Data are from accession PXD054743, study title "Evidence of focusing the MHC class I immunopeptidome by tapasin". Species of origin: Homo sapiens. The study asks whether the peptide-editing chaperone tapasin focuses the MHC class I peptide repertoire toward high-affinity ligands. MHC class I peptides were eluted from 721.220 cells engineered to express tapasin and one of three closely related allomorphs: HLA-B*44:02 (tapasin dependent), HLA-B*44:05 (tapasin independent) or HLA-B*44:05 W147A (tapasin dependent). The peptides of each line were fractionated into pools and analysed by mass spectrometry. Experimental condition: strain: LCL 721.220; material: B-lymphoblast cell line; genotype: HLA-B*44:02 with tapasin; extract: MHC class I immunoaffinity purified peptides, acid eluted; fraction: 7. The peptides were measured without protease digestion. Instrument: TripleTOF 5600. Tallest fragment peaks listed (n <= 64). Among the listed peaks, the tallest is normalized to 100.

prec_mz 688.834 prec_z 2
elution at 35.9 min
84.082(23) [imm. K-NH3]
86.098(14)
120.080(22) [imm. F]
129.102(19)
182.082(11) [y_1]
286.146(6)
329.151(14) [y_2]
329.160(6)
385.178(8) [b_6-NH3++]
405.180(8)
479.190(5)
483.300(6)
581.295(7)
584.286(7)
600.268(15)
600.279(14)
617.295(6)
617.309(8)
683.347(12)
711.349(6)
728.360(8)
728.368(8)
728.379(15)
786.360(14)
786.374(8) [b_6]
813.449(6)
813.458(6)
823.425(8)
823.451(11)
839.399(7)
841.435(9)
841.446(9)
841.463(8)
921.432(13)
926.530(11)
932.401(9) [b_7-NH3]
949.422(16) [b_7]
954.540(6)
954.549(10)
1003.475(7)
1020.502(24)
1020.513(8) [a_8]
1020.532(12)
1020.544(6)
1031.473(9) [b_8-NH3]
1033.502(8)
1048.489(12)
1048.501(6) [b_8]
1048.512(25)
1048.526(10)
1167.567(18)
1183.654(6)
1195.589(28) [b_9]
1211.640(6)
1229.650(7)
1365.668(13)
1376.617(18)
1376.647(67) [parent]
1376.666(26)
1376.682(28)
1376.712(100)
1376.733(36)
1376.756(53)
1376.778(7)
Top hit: KEEQRDYVFY
Confidence: 90%
Modifications: none
Monoisotopic mass: 1375.6408 Da
Matched intensity: 24%
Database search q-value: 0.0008
Protein: Mitochondrial fission 1 protein (FIS1, Q9Y3D6)
Protein positions: 67-76
Organism: Homo sapiens
Observed mass: 1375.653 Da
Order not fixed by the main ion series: K1-D6